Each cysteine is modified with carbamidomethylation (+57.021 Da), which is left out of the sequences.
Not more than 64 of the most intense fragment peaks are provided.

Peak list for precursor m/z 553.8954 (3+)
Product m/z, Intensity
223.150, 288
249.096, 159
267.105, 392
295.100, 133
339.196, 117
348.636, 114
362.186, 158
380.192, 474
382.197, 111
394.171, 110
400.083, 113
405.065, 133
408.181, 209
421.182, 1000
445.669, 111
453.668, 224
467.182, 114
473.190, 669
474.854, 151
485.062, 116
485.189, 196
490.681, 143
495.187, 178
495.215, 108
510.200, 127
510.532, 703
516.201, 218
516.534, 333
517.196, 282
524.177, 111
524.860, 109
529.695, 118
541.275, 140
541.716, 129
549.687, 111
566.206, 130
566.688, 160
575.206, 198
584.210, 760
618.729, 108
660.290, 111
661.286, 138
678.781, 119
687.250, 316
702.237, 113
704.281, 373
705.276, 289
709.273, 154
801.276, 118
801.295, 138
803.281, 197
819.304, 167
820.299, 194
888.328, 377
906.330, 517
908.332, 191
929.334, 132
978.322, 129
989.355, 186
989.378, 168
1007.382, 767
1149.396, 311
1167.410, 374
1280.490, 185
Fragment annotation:
  421.182 y3 +MDR
  704.281 y5 +N[-17.0265]W
  819.304 y6 +D
  906.330 y7 +S
  453.668 y7(2+)
  1007.382 y8 +T
  1167.410 y9 +C
  584.210 y9(2+)
  1280.490 y10 +I
  709.273 y11(2+) +H
  473.190 y11(3+)
  516.201 y12(3+) +E
  380.192 b3 +IEH
  687.250 y5-NH3
  801.295 y6-H2O
  888.328 y7-H2O
  989.378 y8-H2O
  495.187 y8-H2O(2+)
  1149.396 y9-H2O
  575.206 y9-H2O(2+)
  362.186 b3-H2O
  249.096 int. EH-H2O
  267.105 int. EH
  516.534 y12(3+) 13C
Likeliest peptide: IEHICTSDN[-17.0265]WMDR [75%] or another sequence or form [25%]
Precursor neutral mass: 1658.664 Da

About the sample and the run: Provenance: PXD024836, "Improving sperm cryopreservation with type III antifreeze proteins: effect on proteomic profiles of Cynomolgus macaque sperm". Recorded for this sample: organism: Macaca fascicularis; material: sperm. Digest: trypsin. Measurements were performed with timsTOF Pro as the instrument.